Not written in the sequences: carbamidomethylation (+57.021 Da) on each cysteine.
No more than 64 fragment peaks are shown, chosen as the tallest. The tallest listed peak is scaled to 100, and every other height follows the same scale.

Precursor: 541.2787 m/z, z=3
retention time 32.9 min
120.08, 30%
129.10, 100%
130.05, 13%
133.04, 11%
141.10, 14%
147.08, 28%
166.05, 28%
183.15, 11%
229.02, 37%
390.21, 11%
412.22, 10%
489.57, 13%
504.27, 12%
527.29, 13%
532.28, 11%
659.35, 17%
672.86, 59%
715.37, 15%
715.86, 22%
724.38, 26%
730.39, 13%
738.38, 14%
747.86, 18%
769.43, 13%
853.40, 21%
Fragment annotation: 147.08: y1+; 853.40: y7+; 769.43: b8+; 672.86: b13++; 738.38: b14++; 130.05: y1-NH3+; 120.08: F immonium
Sequences that fit:
1) KARGDLGAFSRGQMQ (0.60)

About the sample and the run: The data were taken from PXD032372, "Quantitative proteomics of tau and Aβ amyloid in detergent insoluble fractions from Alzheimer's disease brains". Sample: Homo sapiens. Sample details: material: frontal cortex; clinical group: Alzheimer's disease. Cleavage enzyme: Lys-N. MS instrument: Orbitrap Eclipse | fragmentation: HCD.